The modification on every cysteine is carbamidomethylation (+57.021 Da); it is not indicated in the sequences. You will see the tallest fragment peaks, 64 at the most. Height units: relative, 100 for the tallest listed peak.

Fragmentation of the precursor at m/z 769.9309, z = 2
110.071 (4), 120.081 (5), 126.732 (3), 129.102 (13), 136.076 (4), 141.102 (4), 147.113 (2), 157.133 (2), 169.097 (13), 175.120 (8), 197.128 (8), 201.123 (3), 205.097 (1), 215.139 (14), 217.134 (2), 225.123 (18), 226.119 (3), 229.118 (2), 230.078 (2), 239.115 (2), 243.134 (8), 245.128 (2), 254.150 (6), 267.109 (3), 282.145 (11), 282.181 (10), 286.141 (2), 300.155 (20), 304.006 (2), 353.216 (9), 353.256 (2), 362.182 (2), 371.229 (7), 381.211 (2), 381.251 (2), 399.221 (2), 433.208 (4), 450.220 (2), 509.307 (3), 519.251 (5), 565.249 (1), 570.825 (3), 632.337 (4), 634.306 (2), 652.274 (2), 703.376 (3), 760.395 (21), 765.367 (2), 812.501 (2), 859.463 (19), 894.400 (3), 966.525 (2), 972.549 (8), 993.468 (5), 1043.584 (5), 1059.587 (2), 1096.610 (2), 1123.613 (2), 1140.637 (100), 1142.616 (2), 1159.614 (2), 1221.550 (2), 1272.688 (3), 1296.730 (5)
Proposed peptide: EIGVPAIVGAIGATDR (confidence 99%)
Monoisotopic mass: 1537.8464 Da
Error: +0.5 ppm
Intensity explained: 75%
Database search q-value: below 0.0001
Species: Helicobacter cinaedi
Annotation:
internal PA-CO: 141.10
internal PA: 169.10
y(1)+: 175.12
internal VP: 197.13
a(2)+: 215.14
b(2)-H2O+: 225.12
b(2)+: 243.13
internal GVP: 254.15
b(3)-H2O+: 282.15
internal PAI: 282.18
b(3)+: 300.16
a(4)+: 371.23
b(4)-H2O+: 381.21
internal VPAI: 381.25
b(4)+: 399.22
internal PAIVGA: 509.31
y(5)+: 519.25
y(12)++: 570.83
y(6)+: 632.34
y(7)+: 703.38
y(8)+: 760.40
y(9)+: 859.46
y(10)+: 972.55
y(11)+: 1043.58
y(12)-NH3+: 1123.61
y(12)+: 1140.64
y(14)+: 1296.73

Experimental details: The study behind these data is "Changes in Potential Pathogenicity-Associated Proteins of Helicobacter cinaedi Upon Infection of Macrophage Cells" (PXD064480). Source organism: Helicobacter cinaedi CCUG 18818 = ATCC BAA-847. Sample details: strain: ATCC BAA-847. enzyme=trypsin. The instrument in this experiment was Q Exactive HF.